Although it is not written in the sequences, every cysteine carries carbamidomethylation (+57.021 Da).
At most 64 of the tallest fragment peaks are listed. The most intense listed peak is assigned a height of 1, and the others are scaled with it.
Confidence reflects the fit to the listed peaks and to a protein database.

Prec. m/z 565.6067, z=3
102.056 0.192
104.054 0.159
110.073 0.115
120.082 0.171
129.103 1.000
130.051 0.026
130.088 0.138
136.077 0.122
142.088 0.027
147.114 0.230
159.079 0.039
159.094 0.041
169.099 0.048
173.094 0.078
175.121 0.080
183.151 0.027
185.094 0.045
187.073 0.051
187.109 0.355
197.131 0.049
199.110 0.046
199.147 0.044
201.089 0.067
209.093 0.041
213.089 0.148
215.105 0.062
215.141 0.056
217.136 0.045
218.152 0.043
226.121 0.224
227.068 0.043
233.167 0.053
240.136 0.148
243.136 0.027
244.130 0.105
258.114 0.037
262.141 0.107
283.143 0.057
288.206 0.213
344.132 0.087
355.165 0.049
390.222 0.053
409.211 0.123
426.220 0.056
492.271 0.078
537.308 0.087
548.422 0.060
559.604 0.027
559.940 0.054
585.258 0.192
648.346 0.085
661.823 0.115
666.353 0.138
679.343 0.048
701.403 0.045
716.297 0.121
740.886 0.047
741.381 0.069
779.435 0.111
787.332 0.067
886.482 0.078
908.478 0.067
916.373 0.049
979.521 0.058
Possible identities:
  [+42.0106]-ADKPDM[+15.9949]AEIEKFDK, good, 85%
  [+42.0106]-ADKP[+15.9949]DMAEIEKFDK, speculative, 15%
The site of the modification is ambiguous.
Mass error: +6.7 ppm
Intensity explained: 48%
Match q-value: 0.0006
From protein: Thymosin beta-4 (TMSB4, P34032)
Protein positions: 2-15
Neutral mass: 1693.798 Da
Residues the ladder does not order: A1-M6
Fragment matches (best match):
129.103 → y1-H2O
147.114 → y1
102.056 → immonium E
120.082 → immonium F
104.054 → immonium M
130.088 → y1-NH3
666.353 → y5
409.211 → y3
716.297 → b6
779.435 → y6
262.141 → y2
244.130 → y2-H2O
537.308 → y4
648.346 → y5-H2O
908.478 → y7
201.089 → a2
787.332 → b7
979.521 → y8
390.222 → y6^2
916.373 → b8
559.604 → prec-H2O^3

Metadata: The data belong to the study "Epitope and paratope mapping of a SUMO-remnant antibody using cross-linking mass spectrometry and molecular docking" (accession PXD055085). Sample from Oryctolagus sp. 'Rabbit_OD'. Antibody denatured in SDC/TCEP, alkylated with chloroacetamide, digested with various proteases (trypsin, chymotrypsin, LysC, GluC, AspN, others); antibody-peptide complexes cross-linked with DSS, DSSO or TBDSPP; nanoLC-MS/MS on Orbitrap instruments, some with FAIMS. Recorded for this sample: material: purified SUMO-remnant antibody; treatment: cross-linked with NQTGG peptide (DSS). Peptides were generated by digestion with trypsin.